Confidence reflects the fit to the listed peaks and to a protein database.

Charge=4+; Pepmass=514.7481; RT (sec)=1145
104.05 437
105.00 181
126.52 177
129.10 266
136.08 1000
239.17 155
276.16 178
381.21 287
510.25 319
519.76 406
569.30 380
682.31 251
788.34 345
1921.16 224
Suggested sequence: TSHEVQKVEVMDYEAYK (0.90)
Modified residues: none
Intensity explained: 80%
Neutral mass: 2054.963 Da
Fragment annotation: 381.21 [y3], 510.25 [y4], 788.34 [y6], 682.31 [b6], 519.76 [b9^2], 569.30 [b10^2], 129.10 [y1-H2O], 104.05 [imm. M], 136.08 [imm. Y]

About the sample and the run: Source species: Eubacterium maltosivorans. The protease here was trypsin. MS2 spectra: HCD, acquired on Orbitrap Exploris 480.